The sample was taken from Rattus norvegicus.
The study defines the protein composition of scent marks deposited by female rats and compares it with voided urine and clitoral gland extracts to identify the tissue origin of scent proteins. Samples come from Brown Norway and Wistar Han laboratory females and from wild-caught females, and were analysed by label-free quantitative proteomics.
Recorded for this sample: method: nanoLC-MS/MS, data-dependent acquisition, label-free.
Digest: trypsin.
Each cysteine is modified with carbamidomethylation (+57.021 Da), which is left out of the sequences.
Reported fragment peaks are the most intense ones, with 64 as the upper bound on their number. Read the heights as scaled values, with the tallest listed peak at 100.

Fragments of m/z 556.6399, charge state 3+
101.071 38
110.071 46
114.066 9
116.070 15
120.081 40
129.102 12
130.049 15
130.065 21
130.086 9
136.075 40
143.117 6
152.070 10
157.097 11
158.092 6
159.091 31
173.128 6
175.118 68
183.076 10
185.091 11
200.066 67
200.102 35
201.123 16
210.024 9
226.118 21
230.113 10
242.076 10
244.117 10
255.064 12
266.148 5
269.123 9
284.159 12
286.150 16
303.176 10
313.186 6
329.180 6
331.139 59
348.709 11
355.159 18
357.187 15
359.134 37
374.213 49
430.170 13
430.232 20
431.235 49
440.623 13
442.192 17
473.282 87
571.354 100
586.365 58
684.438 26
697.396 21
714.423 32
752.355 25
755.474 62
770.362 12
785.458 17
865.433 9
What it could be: {"SPQELGASLAQLVAQR": "secure, 99%"}
Mods: none | Monoisotopic mass: 1666.9002 Da | Error: -1.4 ppm | Explained intensity: 38% | Backbone bonds with an ion: 10 of 15 | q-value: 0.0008 | Precursor neutral mass: 1666.898 Da | Stretches of unproven order: S1-P2, Q3-E4, L5-S8
Fragment assignments:
175.118	y1
303.176	y2
374.213	y3
473.282	y4
586.365	y5
714.423	y6
785.458	y7
185.091	b2
442.192	b4
770.362	b8
158.092	y1-NH3
286.150	y2-NH3
357.187	y3-NH3
697.396	y6-NH3
752.355	b8-H2O
865.433	b9-H2O
157.097	a2
313.186	LAQ internal
329.180	LGAS internal
355.159	PQE internal
101.071	imm Q